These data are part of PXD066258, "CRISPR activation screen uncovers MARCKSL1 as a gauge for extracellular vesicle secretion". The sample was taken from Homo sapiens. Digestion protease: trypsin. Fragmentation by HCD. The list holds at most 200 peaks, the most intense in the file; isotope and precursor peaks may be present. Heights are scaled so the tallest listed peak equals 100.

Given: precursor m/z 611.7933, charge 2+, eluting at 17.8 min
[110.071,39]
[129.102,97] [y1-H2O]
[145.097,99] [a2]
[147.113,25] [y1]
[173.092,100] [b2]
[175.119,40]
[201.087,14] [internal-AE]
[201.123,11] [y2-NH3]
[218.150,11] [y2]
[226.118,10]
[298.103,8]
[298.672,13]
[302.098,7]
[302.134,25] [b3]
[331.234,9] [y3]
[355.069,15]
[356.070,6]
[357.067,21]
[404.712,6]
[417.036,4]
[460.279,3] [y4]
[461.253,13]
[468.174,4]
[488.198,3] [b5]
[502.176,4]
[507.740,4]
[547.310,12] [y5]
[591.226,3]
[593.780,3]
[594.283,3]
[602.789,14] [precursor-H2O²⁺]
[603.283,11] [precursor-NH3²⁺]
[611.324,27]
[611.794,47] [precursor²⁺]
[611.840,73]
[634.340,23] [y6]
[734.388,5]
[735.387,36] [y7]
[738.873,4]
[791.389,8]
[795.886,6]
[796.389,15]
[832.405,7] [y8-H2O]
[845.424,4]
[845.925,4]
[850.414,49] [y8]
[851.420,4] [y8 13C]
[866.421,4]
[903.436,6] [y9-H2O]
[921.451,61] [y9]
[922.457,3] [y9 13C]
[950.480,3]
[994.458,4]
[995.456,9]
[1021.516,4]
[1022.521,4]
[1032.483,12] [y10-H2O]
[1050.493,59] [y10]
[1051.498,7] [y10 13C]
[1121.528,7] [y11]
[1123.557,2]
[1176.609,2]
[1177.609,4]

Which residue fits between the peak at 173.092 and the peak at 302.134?
Gap 129.042: glutamate (E), residue mass 129.043.

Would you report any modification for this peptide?
No.

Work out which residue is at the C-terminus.
K (lysine).

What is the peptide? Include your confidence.
TAEADTSSELAK (secure)

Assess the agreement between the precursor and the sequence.
The calculated m/z is 611.7935, so the error is -0.4 ppm.

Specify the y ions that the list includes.
y1, y2, y3, y4, y5, y6, y7, y8, y9, y10 and y11.